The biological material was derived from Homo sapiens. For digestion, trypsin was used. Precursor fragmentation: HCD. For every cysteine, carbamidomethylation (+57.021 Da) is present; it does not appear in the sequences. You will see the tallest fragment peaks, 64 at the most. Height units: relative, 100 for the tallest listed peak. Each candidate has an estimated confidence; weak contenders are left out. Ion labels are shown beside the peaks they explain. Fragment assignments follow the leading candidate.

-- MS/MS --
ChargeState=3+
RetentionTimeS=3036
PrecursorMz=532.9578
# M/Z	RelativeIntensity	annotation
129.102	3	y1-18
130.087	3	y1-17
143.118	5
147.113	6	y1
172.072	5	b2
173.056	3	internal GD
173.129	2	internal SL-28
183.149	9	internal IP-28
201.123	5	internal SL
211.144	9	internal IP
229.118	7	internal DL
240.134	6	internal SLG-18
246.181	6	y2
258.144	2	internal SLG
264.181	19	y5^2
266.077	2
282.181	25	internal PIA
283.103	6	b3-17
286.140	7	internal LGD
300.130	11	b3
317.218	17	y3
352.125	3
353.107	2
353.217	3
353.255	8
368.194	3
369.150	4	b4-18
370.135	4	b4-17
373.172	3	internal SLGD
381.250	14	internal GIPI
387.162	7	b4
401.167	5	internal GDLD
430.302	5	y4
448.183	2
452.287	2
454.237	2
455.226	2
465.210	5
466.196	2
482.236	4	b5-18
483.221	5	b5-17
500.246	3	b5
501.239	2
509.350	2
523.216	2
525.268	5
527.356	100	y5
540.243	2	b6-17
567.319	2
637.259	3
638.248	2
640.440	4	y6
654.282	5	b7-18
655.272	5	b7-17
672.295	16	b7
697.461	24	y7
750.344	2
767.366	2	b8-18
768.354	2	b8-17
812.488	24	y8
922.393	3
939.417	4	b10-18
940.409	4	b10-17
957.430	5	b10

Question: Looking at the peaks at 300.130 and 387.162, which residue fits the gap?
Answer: The difference is 87.032, which corresponds to serine (S), residue mass 87.032.

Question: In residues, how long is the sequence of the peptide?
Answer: 16 residues.

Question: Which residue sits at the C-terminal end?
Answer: The residue is lysine (K).

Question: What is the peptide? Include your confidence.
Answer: NGQSLGDLDGIPIAVK
Confidence in the match: 0.99